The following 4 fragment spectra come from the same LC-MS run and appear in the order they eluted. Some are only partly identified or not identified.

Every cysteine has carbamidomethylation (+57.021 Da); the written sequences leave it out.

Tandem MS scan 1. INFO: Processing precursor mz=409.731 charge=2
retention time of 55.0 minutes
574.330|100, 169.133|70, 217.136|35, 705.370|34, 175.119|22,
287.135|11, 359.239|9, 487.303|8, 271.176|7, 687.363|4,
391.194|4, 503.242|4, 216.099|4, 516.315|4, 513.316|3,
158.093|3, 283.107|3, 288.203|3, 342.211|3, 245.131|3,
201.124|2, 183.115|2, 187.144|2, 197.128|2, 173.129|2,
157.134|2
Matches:
1. LMSQALR, probability 98%
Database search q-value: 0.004
Measured neutral mass: 817.447 Da
Fragment matches: 574.330 y5, 217.136 a2, 705.370 y6, 175.119 y1, 287.135 internal SQA, 359.239 y3, 487.303 y4, 271.176 y2-NH3, 687.363 y6-H2O, 216.099 internal SQ, 158.093 y1-NH3, 288.203 y2, 342.211 y3-NH3, 245.131 b2

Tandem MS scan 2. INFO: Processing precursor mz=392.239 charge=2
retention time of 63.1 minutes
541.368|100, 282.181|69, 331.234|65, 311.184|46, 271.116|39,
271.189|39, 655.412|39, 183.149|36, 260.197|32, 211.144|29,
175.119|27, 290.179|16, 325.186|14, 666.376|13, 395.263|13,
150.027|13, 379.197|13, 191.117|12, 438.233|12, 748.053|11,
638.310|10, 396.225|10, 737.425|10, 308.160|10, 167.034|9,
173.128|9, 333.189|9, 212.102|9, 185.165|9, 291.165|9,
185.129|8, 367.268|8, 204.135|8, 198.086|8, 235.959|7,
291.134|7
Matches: unassigned
Measured neutral mass: 782.463 Da

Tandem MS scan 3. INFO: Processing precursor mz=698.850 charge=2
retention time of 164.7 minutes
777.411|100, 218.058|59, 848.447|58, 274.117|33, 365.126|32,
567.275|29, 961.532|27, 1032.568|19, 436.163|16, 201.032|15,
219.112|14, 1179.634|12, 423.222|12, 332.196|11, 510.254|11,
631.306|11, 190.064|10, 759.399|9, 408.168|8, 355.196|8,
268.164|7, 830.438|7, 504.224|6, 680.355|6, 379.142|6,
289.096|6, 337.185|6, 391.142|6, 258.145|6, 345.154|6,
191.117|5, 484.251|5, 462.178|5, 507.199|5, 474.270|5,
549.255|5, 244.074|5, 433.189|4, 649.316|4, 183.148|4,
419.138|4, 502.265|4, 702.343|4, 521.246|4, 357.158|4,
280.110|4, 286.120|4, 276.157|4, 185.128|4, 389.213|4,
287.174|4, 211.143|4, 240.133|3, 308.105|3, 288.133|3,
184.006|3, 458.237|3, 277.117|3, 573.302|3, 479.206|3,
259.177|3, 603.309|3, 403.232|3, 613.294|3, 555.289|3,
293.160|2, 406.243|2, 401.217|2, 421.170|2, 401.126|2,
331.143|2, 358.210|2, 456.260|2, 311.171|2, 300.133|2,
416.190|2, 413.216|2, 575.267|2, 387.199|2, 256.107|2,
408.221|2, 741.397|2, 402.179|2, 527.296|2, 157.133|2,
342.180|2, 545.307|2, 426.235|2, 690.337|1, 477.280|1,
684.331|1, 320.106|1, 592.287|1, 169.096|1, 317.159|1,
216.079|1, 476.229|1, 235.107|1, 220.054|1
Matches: none found
Measured neutral mass: 1395.685 Da

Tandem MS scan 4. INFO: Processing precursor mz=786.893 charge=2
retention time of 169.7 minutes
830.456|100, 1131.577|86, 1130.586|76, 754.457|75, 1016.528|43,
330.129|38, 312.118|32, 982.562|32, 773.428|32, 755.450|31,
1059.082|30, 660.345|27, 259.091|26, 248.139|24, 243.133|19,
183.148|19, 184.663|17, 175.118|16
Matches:
1. EEAINWGLSGPMLR, probability 99%
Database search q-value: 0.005
Measured neutral mass: 1571.771 Da
Fragment matches: 830.456 y8, 1130.586 y10, 1016.528 y9, 330.129 b3, 312.118 b3-H2O, 773.428 y7, 660.345 y6, 259.091 b2, 175.118 y1

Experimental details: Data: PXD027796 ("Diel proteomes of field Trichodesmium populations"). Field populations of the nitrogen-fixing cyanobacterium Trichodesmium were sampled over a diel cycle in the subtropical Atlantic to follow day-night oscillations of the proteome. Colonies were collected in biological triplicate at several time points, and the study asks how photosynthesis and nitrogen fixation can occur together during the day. Sample conditions: organism: Trichodesmium; material: colonies of mixed morphology; setting: open ocean surface, subtropical Atlantic; extract: SDS protein extract, tryptic digest. The protease here was trypsin. The spectra were recorded on Q Exactive HF.